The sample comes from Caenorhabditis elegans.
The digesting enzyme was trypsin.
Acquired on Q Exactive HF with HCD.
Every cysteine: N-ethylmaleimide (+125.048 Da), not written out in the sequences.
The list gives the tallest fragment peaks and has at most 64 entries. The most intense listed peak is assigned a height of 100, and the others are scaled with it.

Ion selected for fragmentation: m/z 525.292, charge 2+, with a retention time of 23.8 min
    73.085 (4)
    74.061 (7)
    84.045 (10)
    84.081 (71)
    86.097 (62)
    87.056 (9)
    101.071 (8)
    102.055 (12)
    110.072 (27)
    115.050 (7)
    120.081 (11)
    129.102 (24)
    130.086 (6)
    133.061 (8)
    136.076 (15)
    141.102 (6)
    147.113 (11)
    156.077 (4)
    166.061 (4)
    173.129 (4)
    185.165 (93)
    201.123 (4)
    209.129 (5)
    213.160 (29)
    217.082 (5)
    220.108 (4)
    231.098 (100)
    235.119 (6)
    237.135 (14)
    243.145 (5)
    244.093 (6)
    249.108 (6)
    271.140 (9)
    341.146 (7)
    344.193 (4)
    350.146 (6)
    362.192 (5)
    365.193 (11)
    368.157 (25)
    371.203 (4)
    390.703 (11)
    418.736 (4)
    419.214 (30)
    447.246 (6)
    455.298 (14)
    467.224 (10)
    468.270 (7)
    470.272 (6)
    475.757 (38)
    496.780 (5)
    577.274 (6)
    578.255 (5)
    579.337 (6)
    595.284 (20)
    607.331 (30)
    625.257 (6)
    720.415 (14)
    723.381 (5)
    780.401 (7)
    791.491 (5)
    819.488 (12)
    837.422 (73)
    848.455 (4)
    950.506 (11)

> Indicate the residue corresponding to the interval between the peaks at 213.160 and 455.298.
The distance between the peaks is 242.138, which fits the residue mass of lysine (K) with a diglycine remnant of ubiquitin, 242.138.

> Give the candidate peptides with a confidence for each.
VLK[+114.0429]QVHPD
P(correct): 99%
Runners-up: none found

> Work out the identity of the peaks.
y2 231.098
y3 368.157
y4 467.224
y5 595.284
y6 837.422
y6 2+ 419.214
y7 950.506
y7 2+ 475.757
b2 213.160
b3 455.298
b6 819.488
y3-H2O 350.146
y5-H2O 577.274
y5-NH3 578.255
a2 185.165
a6 791.491
int HP 235.119
int VH 237.135
int QVH 365.193
int K[+114.0429]Q 371.203
int K[+114.0429]QV 470.272
int K[+114.0429]QVH 607.331
immonium Q-NH3 84.045
immonium L/I 86.097
immonium Q 101.071
immonium H 110.072

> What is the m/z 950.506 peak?
Assignment for m/z 950.506: y7, i.e. the last 7 residues (LKQVHPD), charge 1+.

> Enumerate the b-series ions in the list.
b2, b3 and b6.

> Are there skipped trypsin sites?
Zero missed sites.